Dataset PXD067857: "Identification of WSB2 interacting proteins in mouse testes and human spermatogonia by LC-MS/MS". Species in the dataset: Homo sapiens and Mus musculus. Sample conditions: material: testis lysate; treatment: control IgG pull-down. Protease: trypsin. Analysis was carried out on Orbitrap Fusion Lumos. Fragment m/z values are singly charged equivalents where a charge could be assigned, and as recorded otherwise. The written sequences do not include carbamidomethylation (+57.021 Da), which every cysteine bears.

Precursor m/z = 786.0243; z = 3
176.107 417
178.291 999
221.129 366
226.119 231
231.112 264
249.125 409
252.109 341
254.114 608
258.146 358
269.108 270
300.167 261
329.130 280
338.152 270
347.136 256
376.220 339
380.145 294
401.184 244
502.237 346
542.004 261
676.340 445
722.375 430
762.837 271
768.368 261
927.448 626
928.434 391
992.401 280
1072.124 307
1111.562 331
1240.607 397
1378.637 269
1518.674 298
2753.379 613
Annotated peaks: [(376.220, "y3"), (676.340, "y5"), (927.448, "y7"), (1111.562, "y9"), (1240.607, "y10"), (254.114, "b3"), (401.184, "b4"), (502.237, "b5"), (258.146, "y2-NH3"), (226.119, "a3")]
Possible identities:
1. GD(-18.01)VFTCSVMHEALHNHYTQK	0.35
2. anything else	0.65
Precursor neutral mass: 2355.051 Da